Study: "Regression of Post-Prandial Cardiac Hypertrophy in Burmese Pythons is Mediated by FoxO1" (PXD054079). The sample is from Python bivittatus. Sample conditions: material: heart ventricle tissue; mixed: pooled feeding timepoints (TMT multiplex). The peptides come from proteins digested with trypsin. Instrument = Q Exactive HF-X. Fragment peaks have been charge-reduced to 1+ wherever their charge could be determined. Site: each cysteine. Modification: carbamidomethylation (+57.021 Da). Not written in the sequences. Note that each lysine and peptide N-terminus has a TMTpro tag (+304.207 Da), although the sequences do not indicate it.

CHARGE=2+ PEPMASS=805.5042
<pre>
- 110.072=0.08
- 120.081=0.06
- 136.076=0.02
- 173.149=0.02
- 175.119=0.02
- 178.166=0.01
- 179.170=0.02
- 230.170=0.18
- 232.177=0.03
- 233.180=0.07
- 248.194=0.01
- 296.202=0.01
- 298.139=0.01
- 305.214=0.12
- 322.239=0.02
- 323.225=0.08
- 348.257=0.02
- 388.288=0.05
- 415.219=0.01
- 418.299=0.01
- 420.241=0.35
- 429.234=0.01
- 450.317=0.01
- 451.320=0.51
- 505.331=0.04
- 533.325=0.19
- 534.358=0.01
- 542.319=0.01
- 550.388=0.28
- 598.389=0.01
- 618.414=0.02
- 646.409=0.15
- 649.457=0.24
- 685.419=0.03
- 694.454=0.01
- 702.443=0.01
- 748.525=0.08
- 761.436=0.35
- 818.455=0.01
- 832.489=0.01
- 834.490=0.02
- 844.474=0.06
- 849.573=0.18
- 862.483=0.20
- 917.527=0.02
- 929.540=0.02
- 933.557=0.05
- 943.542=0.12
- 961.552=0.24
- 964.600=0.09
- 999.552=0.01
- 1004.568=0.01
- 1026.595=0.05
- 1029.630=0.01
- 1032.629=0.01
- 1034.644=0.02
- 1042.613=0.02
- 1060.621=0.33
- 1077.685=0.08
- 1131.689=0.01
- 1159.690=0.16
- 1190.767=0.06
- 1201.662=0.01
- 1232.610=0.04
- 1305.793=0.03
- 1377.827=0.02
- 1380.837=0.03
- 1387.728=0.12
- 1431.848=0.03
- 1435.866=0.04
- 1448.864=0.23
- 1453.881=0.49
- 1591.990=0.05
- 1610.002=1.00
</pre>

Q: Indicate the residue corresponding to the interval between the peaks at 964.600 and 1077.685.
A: The distance between the peaks is 113.085, which fits the residue mass of leucine or isoleucine (L/I), 113.084.

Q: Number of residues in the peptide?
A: Residues: 9.

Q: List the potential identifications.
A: DILDTVVVK
Posterior probability: 99%

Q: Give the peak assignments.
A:
451.320  y1
550.388  y2
649.457  y3
748.525  y4
849.573  y5
964.600  y6
1077.685  y7
1190.767  y8
420.241  b1
533.325  b2
646.409  b3
761.436  b4
862.483  b5
961.552  b6
1060.621  b7
1159.690  b8
844.474  b5-H2O
943.542  b6-H2O
1042.613  b7-H2O
505.331  a2
618.414  a3
834.490  a5
933.557  a6
1032.629  a7
1131.689  a8
1610.002  p
415.219  internal DTVV
429.234  internal LDTV
305.214  cleaved tag

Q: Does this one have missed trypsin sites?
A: No, none.

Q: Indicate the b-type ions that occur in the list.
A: b1, b2, b3, b4, b5, b6, b7 and b8.

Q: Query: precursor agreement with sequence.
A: The m/z should be 805.5047 in theory, so the error is -0.6 ppm.

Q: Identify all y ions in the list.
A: y1, y2, y3, y4, y5, y6, y7 and y8.